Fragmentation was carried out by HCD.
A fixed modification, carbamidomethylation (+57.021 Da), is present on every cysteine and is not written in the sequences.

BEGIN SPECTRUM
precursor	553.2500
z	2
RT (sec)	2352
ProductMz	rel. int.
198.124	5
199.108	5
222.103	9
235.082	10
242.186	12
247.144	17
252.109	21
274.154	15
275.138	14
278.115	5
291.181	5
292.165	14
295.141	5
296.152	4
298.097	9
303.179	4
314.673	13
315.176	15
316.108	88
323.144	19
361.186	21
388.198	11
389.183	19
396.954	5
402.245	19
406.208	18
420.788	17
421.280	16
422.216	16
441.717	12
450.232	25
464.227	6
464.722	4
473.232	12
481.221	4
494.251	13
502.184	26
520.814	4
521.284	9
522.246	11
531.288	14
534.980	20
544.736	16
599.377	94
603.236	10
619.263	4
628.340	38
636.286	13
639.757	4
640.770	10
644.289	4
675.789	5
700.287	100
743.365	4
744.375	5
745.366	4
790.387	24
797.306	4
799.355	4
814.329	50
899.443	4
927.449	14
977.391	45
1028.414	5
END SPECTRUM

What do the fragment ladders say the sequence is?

Precursor neutral mass is 1104.485 Da (m/z 553.2500, charge state 2+).

y ions read from the C-terminal end; the starting point is water plus a proton (19.018):
y2 316.108: +297.090 = a gap consistent with C(+57.02) + H
y3 502.184: +186.076 = W
y4 603.236: +101.052 = T
y5 700.287: +97.051 = P
y6 814.329: +114.042 = N
y7 977.391: +163.062 = Y
Remainder from the last y ion to MH+: 128.10 = K

b-ion ladder, read starting at the N-terminus, from a single proton (1.007):
b2 292.165: +291.158 = a gap consistent with K + Y
b3 406.208: +114.043 = N
b(n) 790.387: +384.179 = a stretch of undetermined residues
b(n) 927.449: +137.062 = H
The last b ion falls 160.03 short of MH+ minus water, which corresponds to C(+57.02)

Match = KYNPTWHC, mass (calc.) = 1104.481 Da.

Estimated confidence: high, 99%
Marked peaks: 199.11 internal-PT; 274.15 b2-H2O; 275.14 b2-NH3; 278.12 internal-YN; 292.17 b2; 298.10 y2-H2O; 316.11 y2; 388.20 b3-H2O; 389.18 b3-NH3; 406.21 b3; 464.23 b7^2; 502.18 y3; 522.25 internal-PTWH; 544.74 precursor-NH3^2; 603.24 y4; 700.29 y5; 790.39 b6; 797.31 y6-NH3; 814.33 y6; 927.45 b7; 977.39 y7